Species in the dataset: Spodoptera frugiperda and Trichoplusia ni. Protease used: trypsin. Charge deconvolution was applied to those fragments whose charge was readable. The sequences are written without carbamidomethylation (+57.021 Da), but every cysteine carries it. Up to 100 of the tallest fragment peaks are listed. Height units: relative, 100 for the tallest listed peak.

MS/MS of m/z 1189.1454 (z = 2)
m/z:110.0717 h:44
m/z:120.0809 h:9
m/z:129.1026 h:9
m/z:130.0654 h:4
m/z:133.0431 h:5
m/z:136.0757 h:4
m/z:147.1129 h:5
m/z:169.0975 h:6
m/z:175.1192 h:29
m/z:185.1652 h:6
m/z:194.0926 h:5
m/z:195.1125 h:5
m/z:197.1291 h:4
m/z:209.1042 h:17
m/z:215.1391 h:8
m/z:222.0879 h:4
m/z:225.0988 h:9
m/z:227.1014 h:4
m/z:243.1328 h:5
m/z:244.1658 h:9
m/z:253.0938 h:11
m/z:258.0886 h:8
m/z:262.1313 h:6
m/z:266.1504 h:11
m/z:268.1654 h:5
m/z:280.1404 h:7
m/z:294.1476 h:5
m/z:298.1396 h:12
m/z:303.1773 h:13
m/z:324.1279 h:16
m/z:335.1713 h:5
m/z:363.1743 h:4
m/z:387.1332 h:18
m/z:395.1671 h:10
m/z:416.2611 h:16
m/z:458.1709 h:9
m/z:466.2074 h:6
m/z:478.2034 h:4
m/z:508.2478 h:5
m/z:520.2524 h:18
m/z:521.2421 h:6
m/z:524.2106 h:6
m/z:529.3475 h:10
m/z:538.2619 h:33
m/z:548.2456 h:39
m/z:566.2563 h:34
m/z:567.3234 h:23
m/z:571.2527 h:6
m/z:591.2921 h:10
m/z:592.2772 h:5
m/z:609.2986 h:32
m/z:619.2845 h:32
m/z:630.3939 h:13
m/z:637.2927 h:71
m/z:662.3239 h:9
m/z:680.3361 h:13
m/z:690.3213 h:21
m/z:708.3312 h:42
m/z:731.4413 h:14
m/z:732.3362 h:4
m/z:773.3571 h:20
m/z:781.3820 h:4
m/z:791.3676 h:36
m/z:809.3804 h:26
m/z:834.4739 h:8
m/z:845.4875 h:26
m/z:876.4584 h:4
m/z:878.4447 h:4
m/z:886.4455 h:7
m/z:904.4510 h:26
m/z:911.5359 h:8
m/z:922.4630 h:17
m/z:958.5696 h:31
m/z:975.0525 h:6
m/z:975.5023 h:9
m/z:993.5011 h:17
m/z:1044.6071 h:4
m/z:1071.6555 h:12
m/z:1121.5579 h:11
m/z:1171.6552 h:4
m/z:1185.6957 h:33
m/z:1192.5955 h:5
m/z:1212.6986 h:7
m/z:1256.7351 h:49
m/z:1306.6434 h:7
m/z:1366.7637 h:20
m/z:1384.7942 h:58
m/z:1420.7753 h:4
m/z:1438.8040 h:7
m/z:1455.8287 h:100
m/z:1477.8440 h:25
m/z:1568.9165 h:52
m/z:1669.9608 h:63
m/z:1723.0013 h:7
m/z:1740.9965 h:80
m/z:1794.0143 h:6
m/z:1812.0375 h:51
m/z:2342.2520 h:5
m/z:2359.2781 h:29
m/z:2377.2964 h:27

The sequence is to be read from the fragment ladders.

A neutral mass of 2376.276 Da follows from the precursor at m/z 1189.1454 with charge 2+.

y ladder from the C-terminus, baseline water + proton = 19.018:
y1 175.1192: +156.1014 = R
y2 303.1773: +128.0581 = Q
y3 416.2611: +113.0838 = L/I
y4 529.3475: +113.0864 = L/I
y5 630.3939: +101.0464 = T
y6 731.4413: +101.0474 = T
y7 845.4875: +114.0462 = N
y8 958.5696: +113.0821 = L/I
y9 1071.6555: +113.0859 = L/I
y10 1185.6957: +114.0402 = N
y11 1256.7351: +71.0394 = A
y12 1384.7942: +128.0591 = Q
y13 1455.8287: +71.0345 = A
y14 1568.9165: +113.0878 = L/I
y15 1669.9608: +101.0443 = T
y16 1740.9965: +71.0357 = A
y17 1812.0375: +71.0410 = A
What remains between the final y ion and the whole peptide (MH+)? 565.25 = an unassigned stretch

Here is the b series, read from the N-terminus and starting from a proton (1.007):
b2 243.1328: +242.1255 = possibly E + L/I, or K + N
b ion 566.2563: +323.1235 = possibly H + W
b ion 637.2927: +71.0364 = A
b ion 708.3312: +71.0385 = A
b ion 809.3804: +101.0492 = T
b ion 922.4630: +113.0826 = L/I
b ion 993.5011: +71.0381 = A
b ion 1121.5579: +128.0568 = Q
b ion 1192.5955: +71.0376 = A
b ion 1306.6434: +114.0479 = N

That gives <242.1255><323.1235>AATLAQANLLNTTLLQR; these steps do not settle the rest. L stands for leucine or isoleucine, which have the same mass.

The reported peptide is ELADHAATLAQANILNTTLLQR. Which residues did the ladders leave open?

EL accounts for the 242.1255 gap (calc. 242.127).
ADH accounts for the 323.1235 gap (calc. 323.123).
Peptide mass: 2376.276 Da (calculated).

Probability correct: 99%
Peaks accounted for: 110.0717 = immonium H, 175.1192 = y1, 209.1042 = internal HA, 215.1391 = a2, 225.0988 = internal DH-CO, 243.1328 = b2, 253.0938 = internal DH, 280.1404 = internal HAA, 303.1773 = y2, 324.1279 = internal ADH, 395.1671 = internal ADHA, 416.2611 = y3, 529.3475 = y4, 538.2619 = a5, 548.2456 = b5-H2O, 566.2563 = b5, 609.2986 = a6, 619.2845 = b6-H2O, 630.3939 = y5, 637.2927 = b6, 680.3361 = a7, 690.3213 = b7-H2O, 708.3312 = b7, 731.4413 = y6, 781.3820 = a8, 791.3676 = b8-H2O, 809.3804 = b8, 845.4875 = y7, 904.4510 = b9-H2O, 922.4630 = b9, 958.5696 = y8, 975.0525 = y18^2, 993.5011 = b10, 1071.6555 = y9, 1121.5579 = b11, 1185.6957 = y10, 1192.5955 = b12, 1256.7351 = y11, 1306.6434 = b13, 1384.7942 = y12, 1438.8040 = y13-NH3, 1455.8287 = y13, 1568.9165 = y14, 1669.9608 = y15, 1723.0013 = y16-H2O, 1740.9965 = y16, 1794.0143 = y17-H2O, 1812.0375 = y17, 2377.2964 = precursor